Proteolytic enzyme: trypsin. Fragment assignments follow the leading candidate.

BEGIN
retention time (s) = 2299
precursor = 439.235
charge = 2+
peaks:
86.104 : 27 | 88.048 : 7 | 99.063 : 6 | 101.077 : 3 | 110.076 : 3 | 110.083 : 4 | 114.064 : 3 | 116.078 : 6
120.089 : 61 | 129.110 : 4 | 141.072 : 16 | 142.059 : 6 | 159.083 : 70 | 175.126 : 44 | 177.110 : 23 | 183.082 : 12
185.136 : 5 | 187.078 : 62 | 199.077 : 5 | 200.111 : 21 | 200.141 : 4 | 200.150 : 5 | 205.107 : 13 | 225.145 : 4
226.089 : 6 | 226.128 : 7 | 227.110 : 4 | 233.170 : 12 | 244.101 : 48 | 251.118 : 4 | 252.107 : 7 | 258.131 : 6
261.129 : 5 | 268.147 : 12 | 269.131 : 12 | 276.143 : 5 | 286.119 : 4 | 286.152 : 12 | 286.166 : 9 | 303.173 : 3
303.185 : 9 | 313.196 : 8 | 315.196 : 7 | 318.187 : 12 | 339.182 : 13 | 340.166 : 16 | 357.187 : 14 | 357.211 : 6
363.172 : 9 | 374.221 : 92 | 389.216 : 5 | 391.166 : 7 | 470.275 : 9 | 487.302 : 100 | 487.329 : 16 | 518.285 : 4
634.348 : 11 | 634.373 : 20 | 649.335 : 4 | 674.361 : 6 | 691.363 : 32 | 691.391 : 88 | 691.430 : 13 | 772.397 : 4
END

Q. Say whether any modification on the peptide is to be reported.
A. None to report.

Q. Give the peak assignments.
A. {"y4": 487.302, "y3": 374.221, "y6": 691.391, "y5": 634.373, "y3-NH3": 357.187, "y2-NH3": 286.152, "y4-NH3": 470.275, "a4": 363.172, "b4": 391.166, "y6-NH3": 674.361, "y2": 303.173}

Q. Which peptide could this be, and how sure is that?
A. DAGFIAQR (99%)

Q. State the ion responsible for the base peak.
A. Ion y4 is the peak at m/z 487.302: the last 4 residues (IAQR), charge 1+.